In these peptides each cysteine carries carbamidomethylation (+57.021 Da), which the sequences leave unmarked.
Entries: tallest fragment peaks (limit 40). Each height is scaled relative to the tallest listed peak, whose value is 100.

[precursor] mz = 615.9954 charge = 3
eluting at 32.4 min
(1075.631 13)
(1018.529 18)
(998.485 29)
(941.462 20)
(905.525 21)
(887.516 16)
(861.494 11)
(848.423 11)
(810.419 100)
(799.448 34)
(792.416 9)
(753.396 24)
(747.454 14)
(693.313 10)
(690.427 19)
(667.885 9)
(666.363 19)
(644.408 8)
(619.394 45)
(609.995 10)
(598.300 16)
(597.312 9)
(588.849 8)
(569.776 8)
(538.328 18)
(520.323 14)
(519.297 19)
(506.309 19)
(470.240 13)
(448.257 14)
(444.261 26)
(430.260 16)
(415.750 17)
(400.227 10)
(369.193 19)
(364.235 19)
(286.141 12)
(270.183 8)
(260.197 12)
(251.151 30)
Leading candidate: IHLVGVAGTGMGSFAGMLK
Match confidence: almost certain
Modifications: none
Calculated monoisotopic mass: 1844.9641 Da
Share of listed intensity explained: 66%
Cleavages seen: 14 of 18
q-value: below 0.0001
Species: Myxococcus xanthus
Fragment matches: 251.151 (b2); 260.197 (y2); 270.183 (internal-LVG); 364.235 (b3); 415.750 (b9-H2O^2); 444.261 (b10-H2O^2); 448.257 (y4); 519.297 (y5); 520.323 (b5); 569.776 (y12-H2O^2); 609.995 (precursor-H2O^3); 619.394 (b6); 666.363 (y6); 690.427 (b7); 747.454 (b8); 753.396 (y7); 792.416 (y8-H2O); 810.419 (y8); 887.516 (b10-H2O); 905.525 (b10); 941.462 (y9); 998.485 (y10)

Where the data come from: Species of origin: Myxococcus xanthus DK 1622. Experimental condition: strain: DK1622 background; material: cells. Enzymatic digestion was performed using trypsin. Mass spectrometer Orbitrap Exploris 480, fragmentation HCD.